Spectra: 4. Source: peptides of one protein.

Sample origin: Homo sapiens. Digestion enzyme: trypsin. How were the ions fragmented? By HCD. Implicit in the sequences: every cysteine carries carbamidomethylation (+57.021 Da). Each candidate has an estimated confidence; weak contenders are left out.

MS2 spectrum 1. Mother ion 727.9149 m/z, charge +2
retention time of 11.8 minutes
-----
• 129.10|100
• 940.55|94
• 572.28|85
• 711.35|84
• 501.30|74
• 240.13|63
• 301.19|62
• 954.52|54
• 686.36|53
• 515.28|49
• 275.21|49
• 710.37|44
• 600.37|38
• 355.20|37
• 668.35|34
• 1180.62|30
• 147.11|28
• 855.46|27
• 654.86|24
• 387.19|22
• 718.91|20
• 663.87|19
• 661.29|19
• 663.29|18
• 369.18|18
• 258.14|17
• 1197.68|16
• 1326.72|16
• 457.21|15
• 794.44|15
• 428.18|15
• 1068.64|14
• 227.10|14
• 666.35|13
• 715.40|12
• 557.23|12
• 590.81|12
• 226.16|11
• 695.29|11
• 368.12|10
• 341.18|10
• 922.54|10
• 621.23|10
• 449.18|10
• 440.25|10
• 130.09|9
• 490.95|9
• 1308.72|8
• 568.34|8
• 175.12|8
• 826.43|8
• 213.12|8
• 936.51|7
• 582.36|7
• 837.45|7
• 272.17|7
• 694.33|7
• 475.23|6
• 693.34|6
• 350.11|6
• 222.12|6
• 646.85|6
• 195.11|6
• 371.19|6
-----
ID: KEEKPKDVPEKK - 99%
Assigned peaks: 129.10 = y1-H2O, 940.55 = y8, 501.30 = y4, 240.13 = b2-H2O, 954.52 = b8, 515.28 = b4, 275.21 = y2, 600.37 = y5, 355.20 = EKP internal, 1180.62 = b10, 147.11 = y1, 855.46 = b7, 654.86 = b11^2+, 387.19 = b3, 718.91 = precursor-H2O^2+, 663.87 = y11^2+, 369.18 = b3-H2O, 258.14 = b2, 1197.68 = y10, 1326.72 = y11, 1068.64 = y9, 227.10 = PE internal, 666.35 = PKDVPE internal, 715.40 = y6, 590.81 = b10^2+, 226.16 = KP internal, 341.18 = PKD internal, 922.54 = y8-H2O, 440.25 = PKDV internal, 130.09 = y1-NH3, 1308.72 = b11, 936.51 = b8-H2O, 582.36 = y5-H2O, 837.45 = b7-H2O

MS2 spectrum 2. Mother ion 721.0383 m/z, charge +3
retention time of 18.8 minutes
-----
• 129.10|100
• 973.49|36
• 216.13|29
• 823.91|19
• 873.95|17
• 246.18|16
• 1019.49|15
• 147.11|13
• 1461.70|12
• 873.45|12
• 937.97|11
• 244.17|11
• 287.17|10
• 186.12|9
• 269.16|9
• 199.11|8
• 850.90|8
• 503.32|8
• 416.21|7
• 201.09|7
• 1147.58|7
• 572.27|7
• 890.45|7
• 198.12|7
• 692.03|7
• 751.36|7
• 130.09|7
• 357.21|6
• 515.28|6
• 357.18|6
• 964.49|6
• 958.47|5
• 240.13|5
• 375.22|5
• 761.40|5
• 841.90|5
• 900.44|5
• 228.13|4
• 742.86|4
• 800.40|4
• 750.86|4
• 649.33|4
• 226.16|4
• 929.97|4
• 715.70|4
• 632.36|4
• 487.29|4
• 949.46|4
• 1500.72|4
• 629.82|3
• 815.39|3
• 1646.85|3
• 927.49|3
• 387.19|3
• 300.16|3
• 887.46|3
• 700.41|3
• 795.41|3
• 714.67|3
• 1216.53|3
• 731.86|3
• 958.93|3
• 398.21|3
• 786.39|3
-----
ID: SKAEVGKGEQKEEEEKEVK - 99%
Assigned peaks: 129.10 = y1-H2O, 973.49 = y17^2+, 216.13 = b2, 823.91 = y14^2+, 873.95 = y15^2+ isotope, 246.18 = y2, 1019.49 = y8, 147.11 = y1, 1461.70 = y12, 873.45 = y15^2+, 937.97 = y16^2+, 287.17 = b3, 186.12 = GK internal, 269.16 = b3-H2O, 199.11 = b2-NH3, 503.32 = y4, 416.21 = b4, 201.09 = AE internal, 1147.58 = y9, 890.45 = y7, 198.12 = b2-H2O, 692.03 = y18^3+, 130.09 = y1-NH3, 357.21 = y3-H2O, 515.28 = b5, 357.18 = AEVG internal, 964.49 = y17-H2O^2+, 958.47 = b17^2+, 375.22 = y3, 761.40 = y6, 649.33 = y17^3+, 632.36 = y5, 487.29 = a5, 949.46 = b17-H2O^2+, 629.82 = y10-NH3^2+, 815.39 = y14-NH3^2+, 387.19 = KEE internal, 300.16 = AEV internal, 795.41 = y13^2+, 398.21 = b4-H2O

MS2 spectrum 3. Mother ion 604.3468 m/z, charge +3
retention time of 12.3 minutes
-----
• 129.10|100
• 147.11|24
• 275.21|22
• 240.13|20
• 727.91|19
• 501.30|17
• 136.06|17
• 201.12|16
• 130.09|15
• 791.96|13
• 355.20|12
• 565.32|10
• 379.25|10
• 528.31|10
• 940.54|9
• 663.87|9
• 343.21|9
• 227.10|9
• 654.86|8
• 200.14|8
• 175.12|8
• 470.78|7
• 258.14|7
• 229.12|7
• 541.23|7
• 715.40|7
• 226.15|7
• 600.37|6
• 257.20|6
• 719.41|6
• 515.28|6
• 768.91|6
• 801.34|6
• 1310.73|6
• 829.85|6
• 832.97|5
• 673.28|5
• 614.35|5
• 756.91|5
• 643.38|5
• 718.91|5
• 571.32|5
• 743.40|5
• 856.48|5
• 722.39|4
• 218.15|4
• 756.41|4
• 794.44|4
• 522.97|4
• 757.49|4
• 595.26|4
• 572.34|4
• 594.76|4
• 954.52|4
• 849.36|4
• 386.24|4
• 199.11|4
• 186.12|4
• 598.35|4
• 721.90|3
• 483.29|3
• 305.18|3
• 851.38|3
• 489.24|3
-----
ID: VEKKEEKPKDVPEKK - 99%
Assigned peaks: 129.10 = y1-H2O, 147.11 = y1, 275.21 = y2, 240.13 = EK-H2O internal, 727.91 = y12^2+, 501.30 = y4, 201.12 = a2, 130.09 = y1-NH3, 791.96 = y13^2+, 355.20 = EKP internal, 528.31 = y13^3+, 940.54 = y8, 663.87 = y11^2+, 227.10 = PE internal, 654.86 = y11-H2O^2+, 470.78 = y8^2+, 258.14 = EK internal, 229.12 = b2, 715.40 = y6, 226.15 = KP internal, 600.37 = y5, 257.20 = y2-H2O, 719.41 = y12-H2O^2+ isotope, 515.28 = EKKE internal, 768.91 = b13^2+, 1310.73 = b11, 832.97 = b14^2+, 614.35 = b5, 718.91 = y12-H2O^2+, 571.32 = y14^3+, 743.40 = b6, 856.48 = y14^2+, 386.24 = y3-H2O, 199.11 = PE-CO internal, 598.35 = precursor-H2O^3+, 483.29 = y4-H2O

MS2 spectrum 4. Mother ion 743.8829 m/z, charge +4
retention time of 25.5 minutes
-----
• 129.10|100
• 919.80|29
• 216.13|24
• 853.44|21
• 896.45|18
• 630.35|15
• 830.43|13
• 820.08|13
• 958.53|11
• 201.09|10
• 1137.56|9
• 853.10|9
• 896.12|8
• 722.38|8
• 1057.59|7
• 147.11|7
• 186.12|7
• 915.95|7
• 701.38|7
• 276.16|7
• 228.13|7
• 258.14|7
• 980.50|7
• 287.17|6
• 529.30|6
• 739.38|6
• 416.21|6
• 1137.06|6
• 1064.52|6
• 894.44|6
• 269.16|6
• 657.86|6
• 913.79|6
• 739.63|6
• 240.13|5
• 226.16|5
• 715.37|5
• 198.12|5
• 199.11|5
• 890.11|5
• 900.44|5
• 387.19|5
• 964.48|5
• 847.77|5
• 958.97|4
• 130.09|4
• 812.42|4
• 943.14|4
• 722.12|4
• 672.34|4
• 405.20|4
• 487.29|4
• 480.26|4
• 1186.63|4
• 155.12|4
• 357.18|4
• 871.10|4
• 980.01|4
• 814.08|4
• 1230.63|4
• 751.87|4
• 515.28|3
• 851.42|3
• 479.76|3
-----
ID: SKAEVGKGEQKEEEEKEVKEAPKEEK - 99%
Assigned peaks: 129.10 = y1-H2O, 919.80 = y24^3+, 216.13 = b2, 853.44 = y22^3+ isotope, 896.45 = y23^3+ isotope, 630.35 = y5, 830.43 = y7, 820.08 = y21^3+, 958.53 = y8, 201.09 = AE internal, 1137.56 = y19^2+ isotope, 853.10 = y22^3+, 896.12 = y23^3+, 722.38 = y25^4+ isotope, 1057.59 = y9, 147.11 = y1, 186.12 = GK internal, 915.95 = y15^2+, 701.38 = y6, 276.16 = y2, 258.14 = b5^2+, 287.17 = b3, 529.30 = y9^2+, 416.21 = b4, 1137.06 = y19^2+, 269.16 = b3-H2O, 657.86 = y11^2+, 739.63 = precursor-NH3^4+, 226.16 = PK internal, 198.12 = b2-H2O, 199.11 = b2-NH3, 387.19 = y3-H2O, 130.09 = y1-NH3, 812.42 = y7-H2O, 722.12 = y25^4+, 672.34 = b18^3+, 405.20 = y3, 487.29 = a5, 480.26 = y8^2+ isotope, 1186.63 = y10, 357.18 = AEVG internal, 980.01 = y16^2+, 814.08 = b22^3+, 515.28 = b5, 479.76 = y8^2+

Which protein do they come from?
Neurofilament medium polypeptide (NEFM, P07197).

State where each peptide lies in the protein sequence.
SKAEVGKGEQKEEEEKEVK (692-710), SKAEVGKGEQKEEEEKEVKEAPKEEK (692-717), VEKKEEKPKDVPEKK (718-732), KEEKPKDVPEKK (721-732).

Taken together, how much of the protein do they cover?
41 of 916 residues, which is 4%.